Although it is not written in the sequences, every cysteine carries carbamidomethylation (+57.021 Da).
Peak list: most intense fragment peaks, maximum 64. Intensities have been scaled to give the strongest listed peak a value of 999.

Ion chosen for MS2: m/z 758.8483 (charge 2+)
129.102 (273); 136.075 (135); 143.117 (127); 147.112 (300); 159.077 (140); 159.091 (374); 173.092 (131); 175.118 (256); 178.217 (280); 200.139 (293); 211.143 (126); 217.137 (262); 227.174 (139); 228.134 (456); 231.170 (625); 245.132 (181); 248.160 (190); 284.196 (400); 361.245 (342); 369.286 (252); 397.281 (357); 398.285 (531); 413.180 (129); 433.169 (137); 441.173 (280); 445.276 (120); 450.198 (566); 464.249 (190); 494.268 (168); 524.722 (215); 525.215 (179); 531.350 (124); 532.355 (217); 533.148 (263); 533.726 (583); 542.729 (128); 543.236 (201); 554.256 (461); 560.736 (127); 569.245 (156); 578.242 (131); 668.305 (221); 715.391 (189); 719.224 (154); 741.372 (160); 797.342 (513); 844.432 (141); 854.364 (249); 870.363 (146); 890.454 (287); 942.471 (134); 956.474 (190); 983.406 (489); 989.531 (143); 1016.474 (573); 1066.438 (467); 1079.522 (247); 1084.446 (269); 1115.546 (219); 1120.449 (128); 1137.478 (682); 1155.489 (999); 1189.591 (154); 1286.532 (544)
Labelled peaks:
y2	231.170
b4	441.173
b5	554.256
b6	668.305
b7	797.342
b8	854.364
b9	983.406
b10	1084.446
b10++	542.729
b11	1155.489
b12	1286.532
b10-H2O	1066.438
b10-H2O++	533.726
b11-H2O	1137.478
b11-H2O++	569.245
a4	413.180
Proposed sequence: SSEHINEGETAMLV
Assignment confidence: secure
Elemental formula: C62H101N17O25S; Error: -3.6 ppm; Backbone bonds with an ion: 9 of 13; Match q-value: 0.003; Species: Homo sapiens; Precursor neutral mass: 1515.682 Da

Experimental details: The sample originates from Homo sapiens. Conditions of this sample: material: retinal pigment epithelium, organelle-enriched fraction; clinical group: early AMD (Minnesota Grading System stage 2). For digestion, trypsin was used. The mass spectrometer was Orbitrap Fusion Lumos.